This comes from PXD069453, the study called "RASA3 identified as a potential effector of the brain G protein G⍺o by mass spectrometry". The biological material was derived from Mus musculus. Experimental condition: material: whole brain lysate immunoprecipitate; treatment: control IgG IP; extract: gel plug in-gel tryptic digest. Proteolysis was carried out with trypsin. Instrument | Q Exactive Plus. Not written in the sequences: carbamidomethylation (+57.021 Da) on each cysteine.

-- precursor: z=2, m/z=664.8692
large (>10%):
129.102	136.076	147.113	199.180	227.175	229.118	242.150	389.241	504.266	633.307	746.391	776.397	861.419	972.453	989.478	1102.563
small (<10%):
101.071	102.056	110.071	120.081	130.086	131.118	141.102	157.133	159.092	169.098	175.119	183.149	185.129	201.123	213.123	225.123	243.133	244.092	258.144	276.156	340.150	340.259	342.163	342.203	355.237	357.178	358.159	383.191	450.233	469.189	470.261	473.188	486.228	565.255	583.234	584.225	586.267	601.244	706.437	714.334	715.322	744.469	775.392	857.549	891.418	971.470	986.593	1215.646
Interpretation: LLIQDLEDLEK
Confidence: almost certain
Formula: C59H101N13O21
Error: +0.3 ppm
Backbone bonds with an ion: 10 of 10
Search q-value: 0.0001
Protein match: Nesprin-1 (Syne1, Q6ZWR6)
Species: Mus musculus
Fragment matches: 147.113 is y1, 276.156 is y2, 389.241 is y3, 504.266 is y4, 633.307 is y5, 746.391 is y6, 861.419 is y7, 989.478 is y8, 1102.563 is y9, 1215.646 is y10, 227.175 is b2, 340.259 is b3, 129.102 is y1-18, 130.086 is y1-17, 258.144 is y2-18, 971.470 is y8-18, 972.453 is y8-17, 199.180 is a2, 201.123 is internal DL-28, 225.123 is internal LE-18, 229.118 is internal DL, 242.150 is internal IQ, 243.133 is internal LE, 244.092 is internal QD, 340.150 is internal DLE-18, 357.178 is internal IQD, 358.159 is internal DLE, 470.261 is internal LIQD, 473.188 is internal DLED, 101.071 is Imm-Q, 102.056 is Imm-E